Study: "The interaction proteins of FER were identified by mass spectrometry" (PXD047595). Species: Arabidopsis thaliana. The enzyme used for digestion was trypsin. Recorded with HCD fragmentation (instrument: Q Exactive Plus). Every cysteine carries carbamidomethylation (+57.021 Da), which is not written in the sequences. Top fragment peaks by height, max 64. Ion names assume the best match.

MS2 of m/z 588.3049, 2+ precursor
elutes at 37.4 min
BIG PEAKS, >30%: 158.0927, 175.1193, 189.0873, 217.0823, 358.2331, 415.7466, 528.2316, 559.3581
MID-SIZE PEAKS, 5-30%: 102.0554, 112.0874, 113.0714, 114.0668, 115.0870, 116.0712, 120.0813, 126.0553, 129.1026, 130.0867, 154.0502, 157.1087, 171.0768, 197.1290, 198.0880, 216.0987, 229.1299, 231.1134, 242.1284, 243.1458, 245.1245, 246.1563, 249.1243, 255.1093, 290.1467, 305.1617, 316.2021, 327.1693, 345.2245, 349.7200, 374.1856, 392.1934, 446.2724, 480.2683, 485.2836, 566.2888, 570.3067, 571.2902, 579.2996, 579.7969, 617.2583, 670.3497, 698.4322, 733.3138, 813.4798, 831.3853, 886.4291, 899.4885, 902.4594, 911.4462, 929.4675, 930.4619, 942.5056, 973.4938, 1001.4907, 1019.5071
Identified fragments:
y1: 175.1193
y2: 246.1563
y3: 345.2245
y4: 446.2724
y5: 559.3581
y6^2: 358.2331
y7^2: 415.7466
y8^2: 480.2683
b2: 217.0823
b5: 617.2583
b7: 831.3853
b8: 930.4619
b9: 1001.4907
y1-H2O: 157.1087
y1-NH3: 158.0927
y2-NH3: 229.1299
y6-NH3: 698.4322
y6-NH3^2: 349.7200
y8-NH3: 942.5056
a2: 189.0873
a8: 902.4594
a9: 973.4938
precursor-H2O^2: 579.2996
precursor-NH3^2: 579.7969
imm(E): 102.0554
imm(R-NH3): 112.0874
ID: SEEDRLTVAR (prob. 99%)
Elemental formula: C47H82N16O19; Calculated mass: 1174.5942 Da; Mass error: +0.9 ppm; Explained intensity: 59%; Cleavages seen: 8 of 9; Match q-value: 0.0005; Protein: ATP synthase subunit beta, chloroplastic (atpB, P19366); Residues: 414-423; Protein's organism: Arabidopsis thaliana; Neutral mass: 1174.595 Da; Specificity: one end was not made by the enzyme; Order not shown by the fragments: S1-E2